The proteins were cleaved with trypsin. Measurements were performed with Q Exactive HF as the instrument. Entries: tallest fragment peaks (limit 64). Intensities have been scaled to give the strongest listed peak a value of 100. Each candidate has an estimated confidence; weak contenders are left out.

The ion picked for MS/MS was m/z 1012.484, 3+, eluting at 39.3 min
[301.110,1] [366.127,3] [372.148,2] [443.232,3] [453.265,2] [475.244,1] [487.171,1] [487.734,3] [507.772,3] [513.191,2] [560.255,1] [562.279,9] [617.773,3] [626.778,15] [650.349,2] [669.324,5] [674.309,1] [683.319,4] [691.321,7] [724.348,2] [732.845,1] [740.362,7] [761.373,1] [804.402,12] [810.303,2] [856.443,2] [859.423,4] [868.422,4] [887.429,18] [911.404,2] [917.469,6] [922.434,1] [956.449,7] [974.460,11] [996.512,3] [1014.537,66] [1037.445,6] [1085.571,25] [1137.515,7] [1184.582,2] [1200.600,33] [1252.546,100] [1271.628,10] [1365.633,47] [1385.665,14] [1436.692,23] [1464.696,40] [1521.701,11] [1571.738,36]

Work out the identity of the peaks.
475.244 y4, 562.279 y5 +S, 691.321 y6 +E, 804.402 y7 +L, 1014.537 y9 +PL, 507.772 y9++, 1085.571 y10 +A, 1200.600 y11 +D, 1271.628 y12 +A, 1571.738 y15 +GEN, 443.232 b4, 669.324 b6 +PE, 740.362 b7 +A, 887.429 b8 +F, 974.460 b9 +S, 487.734 b9++, 1137.515 b10 +Y, 1252.546 b11 +D, 626.778 b11++, 1365.633 b12 +L, 683.319 b12++, 1464.696 b13 +V, 956.449 b9-H2O, 560.255 b10-H2O++, 617.773 b11-H2O++, 674.309 b12-H2O++, 301.110 internal-GEN, 366.127 internal-SYD, 372.148 internal-GENA, 453.265 internal-PLLE, 513.191 internal-FSYD

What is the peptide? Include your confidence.
SQARPEAFSYDLVGENADAPLLESQAEK (99%)

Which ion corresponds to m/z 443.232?
What appears at m/z 443.232 is b4, namely the first 4 residues (SQAR), charge 1+.

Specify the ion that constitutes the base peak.
The ion b11 gives the peak at m/z 1252.546; it corresponds to the first 11 residues (SQARPEAFSYD), charge 1+.

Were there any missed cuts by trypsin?
The peptide contains none.